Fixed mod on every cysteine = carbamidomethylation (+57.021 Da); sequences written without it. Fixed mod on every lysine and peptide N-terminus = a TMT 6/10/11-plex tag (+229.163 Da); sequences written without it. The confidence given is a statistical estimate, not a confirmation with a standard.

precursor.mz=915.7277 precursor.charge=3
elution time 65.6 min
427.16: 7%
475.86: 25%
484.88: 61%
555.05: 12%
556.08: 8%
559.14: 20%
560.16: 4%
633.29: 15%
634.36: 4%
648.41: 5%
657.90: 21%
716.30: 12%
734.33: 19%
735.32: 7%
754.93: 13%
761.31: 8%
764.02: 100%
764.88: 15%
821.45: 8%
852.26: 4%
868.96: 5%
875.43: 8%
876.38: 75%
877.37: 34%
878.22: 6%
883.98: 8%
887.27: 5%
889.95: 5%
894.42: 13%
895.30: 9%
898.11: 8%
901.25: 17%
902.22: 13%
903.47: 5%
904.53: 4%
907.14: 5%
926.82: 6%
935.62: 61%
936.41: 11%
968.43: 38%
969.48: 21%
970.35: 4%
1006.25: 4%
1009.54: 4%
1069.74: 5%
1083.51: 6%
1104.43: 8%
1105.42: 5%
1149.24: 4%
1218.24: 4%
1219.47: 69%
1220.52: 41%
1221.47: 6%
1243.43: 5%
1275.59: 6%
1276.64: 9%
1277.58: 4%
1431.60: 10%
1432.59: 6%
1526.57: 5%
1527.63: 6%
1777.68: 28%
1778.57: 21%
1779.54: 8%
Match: CSGNIDPMDPDACDPHTGQCLR [very strong]
Modified residues: only the fixed ones
Monoisotopic mass: 2744.1614 Da
Precursor error: -0.0 ppm
Share of listed intensity explained: 71%
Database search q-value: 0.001
Protein match: Laminin subunit beta-2 (LAMB2, P55268)
Residues: 988-1009
Species: Homo sapiens
Neutral mass: 2744.161 Da
Specificity: one end was not made by the enzyme
Order not shown by the fragments: C1-N4, P7-M8, P10-D11, P15-H16, G18-R22
Peak annotations: 633.29 [y_5], 734.33 [y_6], 968.43 [y_8], 484.88 [y_8^2], 1083.51 [y_9], 1243.43 [y_10], 657.90 [y_11^2], 1526.57 [y_13], 764.02 [y_13^2], 821.45 [y_14^2], 935.62 [y_16^2], 648.41 [b_4], 761.31 [b_5], 876.38 [b_6], 1104.43 [b_8], 1219.47 [b_9], 1431.60 [b_11], 1777.68 [b_14], 1006.25 [b_16^2], 754.93 [y_13-H2O^2], 716.30 [b_11^2 or y_6-H2O], 634.36 [y_5 13C], 735.32 [y_6 13C], 877.37 [b_6 13C], 969.48 [y_8 13C], 1105.42 [b_8 13C], 1220.52 [b_9 13C], 1432.59 [b_11 13C], 1778.57 [b_14 13C]

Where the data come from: Origin (species): Homo sapiens. Protein digestion was performed with trypsin. The instrument was Orbitrap Fusion, and the fragmentation method was CID. Fragment tolerance: 0.5 m/z.